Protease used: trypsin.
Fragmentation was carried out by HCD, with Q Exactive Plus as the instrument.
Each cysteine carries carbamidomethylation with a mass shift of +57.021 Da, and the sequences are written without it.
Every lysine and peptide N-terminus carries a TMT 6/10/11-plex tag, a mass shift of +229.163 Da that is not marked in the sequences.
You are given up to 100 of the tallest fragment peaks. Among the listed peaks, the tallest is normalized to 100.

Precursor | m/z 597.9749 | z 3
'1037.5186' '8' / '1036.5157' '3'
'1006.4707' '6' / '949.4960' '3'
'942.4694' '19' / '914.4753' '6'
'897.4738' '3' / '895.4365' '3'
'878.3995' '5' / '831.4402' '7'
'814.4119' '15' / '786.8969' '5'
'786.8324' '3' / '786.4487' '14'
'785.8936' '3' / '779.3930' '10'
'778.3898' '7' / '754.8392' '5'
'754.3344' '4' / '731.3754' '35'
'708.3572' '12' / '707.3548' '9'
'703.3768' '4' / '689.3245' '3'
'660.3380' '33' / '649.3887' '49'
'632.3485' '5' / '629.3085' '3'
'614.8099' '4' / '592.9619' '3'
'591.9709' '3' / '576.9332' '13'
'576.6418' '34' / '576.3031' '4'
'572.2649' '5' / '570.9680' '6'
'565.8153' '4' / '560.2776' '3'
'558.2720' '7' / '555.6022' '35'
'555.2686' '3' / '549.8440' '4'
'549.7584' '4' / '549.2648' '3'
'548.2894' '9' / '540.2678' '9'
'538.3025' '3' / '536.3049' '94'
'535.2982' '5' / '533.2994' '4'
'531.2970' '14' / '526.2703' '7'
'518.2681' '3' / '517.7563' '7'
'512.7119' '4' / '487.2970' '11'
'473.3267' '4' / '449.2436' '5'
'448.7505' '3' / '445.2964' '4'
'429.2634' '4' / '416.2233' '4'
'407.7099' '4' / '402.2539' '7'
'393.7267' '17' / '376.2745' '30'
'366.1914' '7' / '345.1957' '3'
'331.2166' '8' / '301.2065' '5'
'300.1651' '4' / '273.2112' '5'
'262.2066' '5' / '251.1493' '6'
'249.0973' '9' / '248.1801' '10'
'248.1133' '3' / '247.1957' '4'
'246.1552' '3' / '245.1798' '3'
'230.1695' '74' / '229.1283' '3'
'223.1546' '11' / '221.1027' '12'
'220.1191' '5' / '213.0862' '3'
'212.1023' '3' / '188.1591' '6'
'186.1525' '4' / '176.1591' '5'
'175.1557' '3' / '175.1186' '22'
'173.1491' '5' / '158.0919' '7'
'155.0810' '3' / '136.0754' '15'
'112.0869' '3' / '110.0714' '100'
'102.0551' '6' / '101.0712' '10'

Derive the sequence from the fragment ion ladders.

Precursor m/z 597.9749, charge 3+, neutral mass 1790.903 Da.

y series (read from the C-terminus; start 19.018, water plus a proton):
y1 376.2745: +357.2567 = K(+229.16)
y2 536.3049: +160.0304 = C(+57.02)
y3 649.3887: +113.0838 = L/I
y4 786.4487: +137.0600 = H
Gap between the last y ion and the whole peptide (MH+): 1005.46 = an open gap

Starting from a proton (1.007), the b series reads from the N-terminus:
b1 331.2166: +330.2093 = T with the terminal +229.16
b2 402.2539: +71.0373 = A
b3 531.2970: +129.0431 = E
b4 660.3380: +129.0410 = E
b5 731.3754: +71.0374 = A
b7 1006.4707: +275.0953 = a gap that may be M(+15.99) + Q (this step gives no order)

What the steps support is TAEEA{275.0953}HLCK; they leave the rest open. L = Leu or Ile.

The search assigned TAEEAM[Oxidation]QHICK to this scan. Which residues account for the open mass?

The gap of 275.0953 is M[Oxidation]Q, calculated 275.094.
The peptide's calculated mass is 1790.906 Da.

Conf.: very strong
Peak assignments: 101.07: immonium Q | 102.06: immonium E | 110.07: immonium H | 223.15: internal-HI-CO | 230.17: tag ion | 251.15: internal-HI | 331.22: b1 | 376.27: y1 | 393.73: y4++ | 402.25: b2 | 449.24: y5-NH3++ | 531.30: b3 | 536.30: y2 | 572.26: b8++ | 576.64: p-CH4SO+++ | 591.97: p-H2O+++ | 649.39: y3 | 660.34: b4 | 703.38: a5 | 731.38: b5 | 786.45: y4 | 814.41: b6-CH4SO | 897.47: y5-NH3 | 942.47: b7-CH4SO | 1006.47: b7